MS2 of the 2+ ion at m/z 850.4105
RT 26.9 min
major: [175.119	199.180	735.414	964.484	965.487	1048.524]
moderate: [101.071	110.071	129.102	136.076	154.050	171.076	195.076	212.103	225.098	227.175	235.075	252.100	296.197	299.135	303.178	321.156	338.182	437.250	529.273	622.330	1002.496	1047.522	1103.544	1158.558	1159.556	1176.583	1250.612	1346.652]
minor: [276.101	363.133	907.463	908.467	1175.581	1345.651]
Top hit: IISM(ox)QM(ox)GGDLGQVYR - confident, 99%
Modifications: oxidation on M4 and oxidation on M6 | Precursor mass error: -0.3 ppm | Share of listed intensity explained: 53% | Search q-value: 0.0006 | Order taken from the database: S3-M6, G8-D9, G11-Q12
Matched peaks: 101.071 imm. Q, 136.076 imm. Y, 175.119 y1, 199.180 a2, 227.175 b2, 296.197 b3-H2O, 321.156 y2-NH3, 338.182 y2, 363.133 SM(ox)Q internal, 437.250 y3, 622.330 y5, 735.414 y6, 907.463 y8, 908.467 y8 iso1, 964.484 y9, 965.487 y9 iso1, 1047.522 y10-CH4SO, 1175.581 y11-CH4SO

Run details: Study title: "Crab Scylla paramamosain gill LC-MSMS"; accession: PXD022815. The sample analysed here came from Scylla paramamosain. Enzymatic digestion was performed using trypsin. Instrument used: Orbitrap Fusion Lumos. Fragmentation used: HCD.